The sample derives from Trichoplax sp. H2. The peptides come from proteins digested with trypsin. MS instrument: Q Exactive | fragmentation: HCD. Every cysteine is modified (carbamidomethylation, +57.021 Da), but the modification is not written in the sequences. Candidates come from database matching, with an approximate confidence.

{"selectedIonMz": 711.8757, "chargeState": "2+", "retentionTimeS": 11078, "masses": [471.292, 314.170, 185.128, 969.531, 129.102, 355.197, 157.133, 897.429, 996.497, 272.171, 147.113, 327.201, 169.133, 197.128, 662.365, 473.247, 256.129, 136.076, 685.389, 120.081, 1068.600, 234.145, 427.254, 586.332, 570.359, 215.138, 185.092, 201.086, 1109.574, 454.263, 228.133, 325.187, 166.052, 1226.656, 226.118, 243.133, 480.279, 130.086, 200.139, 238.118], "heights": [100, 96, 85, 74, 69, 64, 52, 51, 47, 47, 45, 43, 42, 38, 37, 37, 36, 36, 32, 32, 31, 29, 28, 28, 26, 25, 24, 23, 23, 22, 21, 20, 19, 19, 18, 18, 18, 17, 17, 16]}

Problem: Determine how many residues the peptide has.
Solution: Residue count: 13.

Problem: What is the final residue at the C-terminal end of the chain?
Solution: K = lysine.

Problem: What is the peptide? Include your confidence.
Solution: LAELVNSESFVSK
ID confidence: 0.99

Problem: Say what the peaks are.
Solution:
b3: 314.170
b2: 185.128
y1-H2O: 129.102
a2: 157.133
y8: 897.429
y9: 996.497
y1: 147.113
int(LVN): 327.201
imm(F): 120.081
y2: 234.145
b4: 427.254
y10: 1109.574
y4: 480.279
y1-NH3: 130.086

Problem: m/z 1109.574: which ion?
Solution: What appears at m/z 1109.574 is y10, namely the last 10 residues (LVNSESFVSK), charge 1+.